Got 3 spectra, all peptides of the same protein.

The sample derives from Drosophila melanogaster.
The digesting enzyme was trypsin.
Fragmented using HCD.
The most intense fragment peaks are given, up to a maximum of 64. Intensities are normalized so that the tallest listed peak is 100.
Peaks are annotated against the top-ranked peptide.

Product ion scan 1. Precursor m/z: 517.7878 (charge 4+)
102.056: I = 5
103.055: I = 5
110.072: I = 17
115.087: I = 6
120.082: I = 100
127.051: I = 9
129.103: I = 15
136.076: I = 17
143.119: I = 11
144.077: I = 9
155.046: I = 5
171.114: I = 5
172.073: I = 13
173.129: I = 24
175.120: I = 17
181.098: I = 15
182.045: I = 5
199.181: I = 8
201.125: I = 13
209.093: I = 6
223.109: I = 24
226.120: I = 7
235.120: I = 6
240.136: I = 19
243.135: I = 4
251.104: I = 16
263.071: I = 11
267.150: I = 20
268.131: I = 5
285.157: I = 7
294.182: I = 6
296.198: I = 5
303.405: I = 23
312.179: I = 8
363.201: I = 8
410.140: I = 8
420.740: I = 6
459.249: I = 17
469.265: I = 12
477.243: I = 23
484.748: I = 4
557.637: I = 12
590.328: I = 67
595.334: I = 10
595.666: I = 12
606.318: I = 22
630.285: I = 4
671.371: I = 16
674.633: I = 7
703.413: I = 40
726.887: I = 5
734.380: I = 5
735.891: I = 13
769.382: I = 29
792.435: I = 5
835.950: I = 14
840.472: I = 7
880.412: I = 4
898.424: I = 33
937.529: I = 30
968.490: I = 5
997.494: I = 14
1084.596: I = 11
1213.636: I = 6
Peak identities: 175.120 = y1 | 363.201 = y3 | 477.243 = y4 | 590.328 = y5 | 703.413 = y6 | 840.472 = y7 | 420.740 = y7²⁺ | 937.529 = y8 | 469.265 = y8²⁺ | 1084.596 = y9 | 1213.636 = y10 | 671.371 = y11²⁺ | 735.891 = y12²⁺ | 792.435 = y13²⁺ | 835.950 = y14²⁺ | 557.637 = y14³⁺ | 595.334 = y15³⁺ | 172.073 = b2 | 285.157 = b3 | 726.887 = y12-H2O²⁺ | 155.046 = b2-NH3 | 268.131 = b3-NH3 | 606.318 = b11-NH3²⁺ | 144.077 = a2 | 143.119 = int(GL-CO) | 171.114 = int(GL) | 173.129 = int(LS-CO) | 201.125 = int(LS) | 235.120 = int(PH) | 243.135 = int(LE) | 102.056 = Imm-E | 110.072 = Imm-H | 120.082 = Imm-F | 595.666 = y15³⁺ 13C
Possible sequences:
#1 NGLLSLEKEFPHILNSTR (firm, 99%)
Probably co-isolated: FFDM(+15.99)VEYFFHR (3+, m/z 518.57): 312.179 = y2 | 459.249 = y3 | 769.382 = y5 | 898.424 = y6 | 997.494 = y7

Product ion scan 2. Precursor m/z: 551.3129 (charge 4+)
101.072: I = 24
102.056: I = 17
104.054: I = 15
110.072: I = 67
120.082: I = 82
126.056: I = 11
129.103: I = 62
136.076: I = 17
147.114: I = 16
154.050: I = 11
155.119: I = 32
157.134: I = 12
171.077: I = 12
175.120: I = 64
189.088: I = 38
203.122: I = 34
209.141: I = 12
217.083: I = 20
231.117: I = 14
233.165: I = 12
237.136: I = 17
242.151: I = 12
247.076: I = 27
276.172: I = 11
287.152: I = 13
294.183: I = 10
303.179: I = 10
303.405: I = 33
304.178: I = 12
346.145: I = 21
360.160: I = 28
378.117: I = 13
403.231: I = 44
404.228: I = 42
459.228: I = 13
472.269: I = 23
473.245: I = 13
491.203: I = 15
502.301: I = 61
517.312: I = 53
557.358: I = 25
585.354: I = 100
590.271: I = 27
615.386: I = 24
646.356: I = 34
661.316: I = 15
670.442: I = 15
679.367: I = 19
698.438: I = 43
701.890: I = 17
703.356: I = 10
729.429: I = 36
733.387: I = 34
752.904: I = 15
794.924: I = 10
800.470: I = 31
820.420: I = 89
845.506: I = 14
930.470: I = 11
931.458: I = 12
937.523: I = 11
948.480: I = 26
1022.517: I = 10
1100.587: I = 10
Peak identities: 175.120 = y1 | 403.231 = y3 | 502.301 = y4 | 615.386 = y5 | 729.429 = y6 | 800.470 = y7 | 937.523 = y8 | 1100.587 = y9 | 679.367 = y11²⁺ | 752.904 = y12²⁺ | 304.178 = b2 | 472.269 = b4 | 585.354 = b5 | 698.438 = b6 | 845.506 = b7 | 701.890 = b11²⁺ | 287.152 = b2-NH3 | 557.358 = a5 | 670.442 = a6 | 276.172 = int(FK) | 102.056 = Imm-E | 110.072 = Imm-H | 120.082 = Imm-F | 136.076 = Imm-Y
Possible sequences:
#1 FRPALIFKEYHANIVLDR (firm, 99%)

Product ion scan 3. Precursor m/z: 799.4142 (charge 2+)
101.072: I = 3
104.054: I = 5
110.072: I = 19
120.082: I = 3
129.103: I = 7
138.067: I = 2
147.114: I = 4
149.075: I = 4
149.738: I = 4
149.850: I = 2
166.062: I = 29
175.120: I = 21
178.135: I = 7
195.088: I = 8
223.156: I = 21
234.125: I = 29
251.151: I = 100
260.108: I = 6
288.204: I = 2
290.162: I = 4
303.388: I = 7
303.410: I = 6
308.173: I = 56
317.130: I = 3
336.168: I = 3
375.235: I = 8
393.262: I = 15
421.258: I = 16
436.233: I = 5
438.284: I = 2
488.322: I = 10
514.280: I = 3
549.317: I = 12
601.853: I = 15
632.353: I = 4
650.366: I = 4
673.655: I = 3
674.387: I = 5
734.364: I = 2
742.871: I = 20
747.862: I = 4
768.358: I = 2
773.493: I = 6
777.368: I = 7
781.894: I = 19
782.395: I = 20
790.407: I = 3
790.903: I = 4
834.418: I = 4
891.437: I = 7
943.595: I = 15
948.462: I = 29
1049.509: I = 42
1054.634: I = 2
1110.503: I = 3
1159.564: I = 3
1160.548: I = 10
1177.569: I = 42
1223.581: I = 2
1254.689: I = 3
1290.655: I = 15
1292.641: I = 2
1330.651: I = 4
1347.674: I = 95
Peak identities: 175.120 = y1 | 288.204 = y2 | 375.235 = y3 | 488.322 = y4 | 674.387 = y6 | 834.418 = y7 | 891.437 = y8 | 948.462 = y9 | 1049.509 = y10 | 1177.569 = y11 | 1290.655 = y12 | 1347.674 = y13 | 742.871 = y14²⁺ | 251.151 = b2 | 308.173 = b3 | 421.258 = b4 | 549.317 = b5 | 650.366 = b6 | 1110.503 = b11 | 1223.581 = b12 | 1159.564 = y11-H2O | 1160.548 = y11-NH3 | 1330.651 = y13-NH3 | 734.364 = y14-NH3²⁺ | 290.162 = b3-H2O | 632.353 = b6-H2O | 223.156 = a2 | 393.262 = a4 | 790.407 = precursor-H2O²⁺ | 790.903 = precursor-NH3²⁺ | 195.088 = int(HG) | 436.233 = int(HGIQ) | 101.072 = Imm-Q | 110.072 = Imm-H
Possible sequences:
#1 LHGIQTGGC(+57.02)GEISIR (firm, 99%)

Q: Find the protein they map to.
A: (S)-3-amino-2-methylpropionate transaminase (Gabat, Q8MYV0).

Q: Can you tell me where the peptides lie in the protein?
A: NGLLSLEKEFPHILNSTR (404-421), LHGIQTGGCGEISIR (446-460), FRPALIFKEYHANIVLDR (461-478).

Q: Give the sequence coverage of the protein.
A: The protein has 486 residues and they cover 51 of them (10%).